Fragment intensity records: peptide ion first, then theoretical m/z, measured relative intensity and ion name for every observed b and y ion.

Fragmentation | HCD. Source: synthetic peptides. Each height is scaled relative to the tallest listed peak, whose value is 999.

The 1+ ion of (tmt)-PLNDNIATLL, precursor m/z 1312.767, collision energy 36
327.223 40 b1+
440.307 320 b2+
554.350 240 b3+
669.377 999 b4+
783.420 969 b5+
896.504 330 b6+
967.541 270 b7+
1068.589 110 b8+
1181.673 30 b9+

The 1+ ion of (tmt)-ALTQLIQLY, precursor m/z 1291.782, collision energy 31
301.207 110 b1+
414.291 150 b2+
515.339 190 b3+
643.398 659 b4+
756.482 999 b5+
869.566 749 b6+
997.624 689 b7+
1110.708 270 b8+

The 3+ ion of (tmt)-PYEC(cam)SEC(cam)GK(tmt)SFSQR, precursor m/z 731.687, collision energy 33
175.119 819 y1+
390.210 170 y3+
490.286 170 b2+
491.288 130 y6++
519.798 140 y7++
537.278 110 y4+
599.814 799 y8++
619.329 519 b3+
707.851 180 y10++
779.360 220 b4+
785.376 330 b9++
787.866 519 y11++
828.892 330 b10++
852.388 300 y12++
866.392 140 b5+
902.426 280 b11++
933.919 300 y13++
945.942 320 b12++
995.434 270 b6+
1009.971 999 b13++

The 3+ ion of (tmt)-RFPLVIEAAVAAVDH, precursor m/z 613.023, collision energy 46
156.077 979 y1+
193.639 40 b1++
267.173 20 b2++
271.104 380 y2+
315.700 60 b3++
370.172 60 y3+
372.242 180 b4++
386.271 120 b1+
421.776 260 b5++
441.209 50 y4+
478.318 220 b6++
512.246 50 y5+
533.340 40 b2+
542.839 999 b7++
578.358 859 b8++
611.315 10 y6+
613.877 549 b9++
630.393 10 b3+
663.411 80 b10++
698.929 30 b11++
743.477 110 b4+
842.545 140 b5+
955.629 40 b6+
1084.672 70 b7+
1155.709 50 b8+
1226.746 70 b9+

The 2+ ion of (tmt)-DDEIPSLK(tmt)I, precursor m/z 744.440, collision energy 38
132.102 10 y1+
345.197 270 b1+
460.224 519 b2+
489.360 230 y2+
589.267 999 b3+
602.444 100 y3+
678.892 220 b8++
689.476 60 y4+
702.351 619 b4+
786.529 979 y5+
799.404 40 b5+
886.436 70 b6+
899.613 100 y6+
999.520 60 b7+
1028.655 90 y7+
1143.682 50 y8+

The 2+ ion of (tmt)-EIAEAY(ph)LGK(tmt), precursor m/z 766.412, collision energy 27
359.213 999 b1+
376.276 539 y1+
433.297 430 y2+
472.297 969 b2+
543.334 719 b3+
546.381 310 y3+
672.377 709 b4+
743.414 440 b5+
789.411 380 y4+
860.448 669 y5+
986.443 210 b6+
989.491 200 y6+
1060.528 829 y7+
1099.527 240 b7+
1156.549 300 b8+
1173.612 410 y8+

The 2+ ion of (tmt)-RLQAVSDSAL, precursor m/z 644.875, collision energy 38
132.102 100 y1+
203.139 80 y2+
386.271 30 b1+
399.263 90 b5++
442.779 60 b6++
499.355 20 b2+
500.293 999 b7++
543.809 320 b8++
579.327 100 b9++
627.414 20 b3+
698.451 30 b4+
797.519 30 b5+
884.552 10 b6+
999.578 90 b7+
1086.610 40 b8+
1157.648 10 b9+

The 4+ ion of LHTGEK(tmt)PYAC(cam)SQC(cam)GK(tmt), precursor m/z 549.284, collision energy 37
217.152 10 y2++
251.150 509 b2+
297.168 100 y3++
331.529 60 b7+++
352.198 150 b3+
376.276 200 y1+
385.884 10 b8+++
409.563 40 b9+++
433.297 999 y2+
448.264 430 b6++
496.790 100 b7++
520.247 20 y7++
538.262 30 b5+
578.322 230 b8++
593.328 869 y3+
613.840 320 b9++
693.856 100 b10++
694.348 70 y14+++
721.386 70 y4+
737.372 60 b11++
801.401 30 b12++
808.418 50 y5+
895.520 50 b6+
968.449 10 y6+

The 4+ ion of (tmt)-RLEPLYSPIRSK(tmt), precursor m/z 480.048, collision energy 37
193.639 160 b1++
250.181 40 b2++
277.187 10 y5+++
310.208 20 y3++
314.703 999 b3++
363.229 120 b4++
366.750 10 y4++
376.276 120 y1+
386.271 30 b1+
415.276 170 y5++
419.771 230 b5++
430.597 50 y9+++
458.793 300 y6++
463.308 310 y2+
485.628 70 b10+++
499.355 10 b2+
501.303 290 b6++
514.638 20 b11+++
540.324 669 y7++
544.819 589 b7++
593.345 40 b8++
596.866 210 y8++
628.398 30 b3+
645.393 799 y9++
649.887 30 b9++
709.914 20 y10++
766.456 20 y11++
838.535 30 b5+
916.578 10 y6+
1079.641 10 y7+
1088.630 10 b7+

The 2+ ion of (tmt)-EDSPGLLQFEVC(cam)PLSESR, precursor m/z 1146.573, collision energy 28
262.151 170 y2+
359.213 140 b1+
474.240 999 b2+
561.272 500 b3+
688.362 210 y6+
828.430 110 b6+
848.393 230 y7+
866.440 110 y15++
941.514 160 b7+
947.461 110 y8+
1069.573 160 b8+
1216.641 100 b9+
1223.573 130 y10+
1345.684 100 b10+
1351.631 150 y11+
1444.752 130 b11+
1464.715 180 y12+
1731.873 120 y15+
1818.906 160 y16+

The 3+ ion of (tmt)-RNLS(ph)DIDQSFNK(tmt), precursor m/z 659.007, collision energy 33
193.639 50 b1++
245.663 20 y2++
250.661 140 b2++
307.203 180 b3++
319.197 50 y3++
376.276 579 y1+
386.271 50 b1+
448.215 639 b5++
490.319 999 y2+
500.314 40 b2+
504.757 280 b6++
562.271 759 b7++
598.311 50 y8++
637.387 799 y3+
669.816 30 b9++
724.419 719 y4+
852.478 529 y5+
967.505 230 y6+
1008.508 40 b6+
1080.589 160 y7+
1195.616 40 y8+

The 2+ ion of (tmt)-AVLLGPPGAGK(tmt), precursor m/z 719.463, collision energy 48
301.207 999 b1+
329.708 40 y5++
376.276 110 y1+
378.234 20 y6++
400.276 999 b2+
433.297 180 y2+
504.334 70 y3+
513.360 490 b3+
561.356 100 y4+
626.444 90 b4+
658.409 240 y5+
683.465 80 b5+
755.461 140 y6+
812.483 100 y7+
925.567 20 y8+

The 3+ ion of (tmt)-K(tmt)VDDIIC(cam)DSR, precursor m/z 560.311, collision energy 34
175.119 40 y1+
262.151 759 y2+
294.218 30 b1++
343.752 20 b2++
401.265 220 b3++
458.779 450 b4++
515.321 170 b5++
537.209 20 y4+
571.863 170 b6++
650.293 20 y5+
651.878 50 b7++
709.392 999 b8++
752.908 40 b9++
763.377 110 y6+
878.404 70 y7+
916.550 20 b4+
993.431 20 y8+
1029.635 20 b5+
1092.499 20 y9+